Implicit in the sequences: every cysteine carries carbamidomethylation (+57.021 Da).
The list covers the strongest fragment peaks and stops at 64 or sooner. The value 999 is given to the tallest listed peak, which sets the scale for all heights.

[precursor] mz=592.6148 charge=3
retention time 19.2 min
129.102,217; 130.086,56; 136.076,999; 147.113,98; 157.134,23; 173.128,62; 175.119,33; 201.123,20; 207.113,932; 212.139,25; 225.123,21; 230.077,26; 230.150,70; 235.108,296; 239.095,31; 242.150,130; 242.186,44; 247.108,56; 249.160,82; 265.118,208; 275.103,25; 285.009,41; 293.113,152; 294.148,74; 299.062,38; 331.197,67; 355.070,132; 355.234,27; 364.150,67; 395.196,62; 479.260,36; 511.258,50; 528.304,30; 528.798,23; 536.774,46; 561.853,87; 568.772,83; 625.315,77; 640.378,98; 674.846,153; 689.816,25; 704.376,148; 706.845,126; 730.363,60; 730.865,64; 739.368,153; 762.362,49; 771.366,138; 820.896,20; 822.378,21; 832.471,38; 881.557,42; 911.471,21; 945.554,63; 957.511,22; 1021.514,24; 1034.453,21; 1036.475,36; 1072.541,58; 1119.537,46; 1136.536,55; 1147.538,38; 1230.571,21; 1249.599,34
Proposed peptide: AYEYIDNNREITM(ox)K - secure
PTMs: oxidation on M13 | Elemental formula: C76H118N20O27S | Intensity explained: 72% | Protein's organism: Acetivibrio thermocellus | Observed mass: 1774.823 Da | Order not shown by the fragments: A1-Y2, N7-I11
Peaks accounted for: 129.102: y(1)-H2O, 130.086: y(1)-NH3, 136.076: Y immonium, 147.113: y(1), 207.113: a(2), 230.077: internal DN, 230.150: y(2)-CH4SO, 235.108: b(2), 265.118: internal YE-CO, 275.103: internal YE-H2O, 293.113: internal YE, 294.148: y(2), 331.197: y(3)-CH4SO, 364.150: b(3), 395.196: y(3), 479.260: y(8)-CH4SO++, 511.258: y(8)++, 536.774: y(9)-CH4SO++, 568.772: y(9)++, 625.315: y(10)++, 674.846: y(11)-CH4SO++, 706.845: y(11)++, 739.368: y(12)-CH4SO++, 762.362: y(12)-H2O++, 771.366: y(12)++, 957.511: y(8)-CH4SO, 1021.514: y(8), 1072.541: y(9)-CH4SO, 1136.536: y(9)

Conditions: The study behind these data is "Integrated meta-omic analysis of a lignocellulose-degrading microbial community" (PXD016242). Sample details: organism: SEM1b microbial consortium (Ruminiclostridium thermocellum, Coprothermobacter proteolyticus, Methanothermobacter thermautotrophicus and others); material: cells from culture; medium: spruce cellulose medium; time: 23 h. Proteolysis was carried out with trypsin. The mass spectrometer used was Q Exactive, with HCD as the fragmentation method.